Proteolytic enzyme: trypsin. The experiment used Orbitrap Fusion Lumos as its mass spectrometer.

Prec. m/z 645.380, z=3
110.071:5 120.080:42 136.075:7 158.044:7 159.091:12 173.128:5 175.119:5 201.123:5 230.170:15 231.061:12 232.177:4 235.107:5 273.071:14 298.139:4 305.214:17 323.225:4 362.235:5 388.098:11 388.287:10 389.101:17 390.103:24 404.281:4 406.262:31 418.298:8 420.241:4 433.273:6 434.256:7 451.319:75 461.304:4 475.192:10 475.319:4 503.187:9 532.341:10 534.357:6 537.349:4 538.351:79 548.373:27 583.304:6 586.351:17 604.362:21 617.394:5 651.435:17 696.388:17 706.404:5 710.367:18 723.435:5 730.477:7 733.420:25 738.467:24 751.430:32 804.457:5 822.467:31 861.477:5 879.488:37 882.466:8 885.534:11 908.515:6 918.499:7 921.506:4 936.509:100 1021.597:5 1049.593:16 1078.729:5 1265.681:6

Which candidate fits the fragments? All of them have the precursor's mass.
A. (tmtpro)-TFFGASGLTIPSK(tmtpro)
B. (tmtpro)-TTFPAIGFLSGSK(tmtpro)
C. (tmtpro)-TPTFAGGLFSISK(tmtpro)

Answer: C, (tmtpro)-TPTFAGGLFSISK(tmtpro).

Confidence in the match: 99%
Peak annotations: 120.080 = imm F; 173.128 = internal SI-CO; 201.123 = internal SI; 235.107 = internal FS; 305.214 = cleaved tag; 406.262 = b1; 451.319 = y1; 475.319 = a2; 538.351 = y2; 586.351 = b3-H2O; 604.362 = b3; 651.435 = y3; 723.435 = a4; 733.420 = b4-H2O; 738.467 = y4; 751.430 = b4; 804.457 = b5-H2O; 822.467 = b5; 861.477 = b6-H2O; 879.488 = b6; 885.534 = y5; 908.515 = a7; 918.499 = b7-H2O; 936.509 = b7; 1021.597 = a8; 1049.593 = b8; 1265.681 = b10-H2O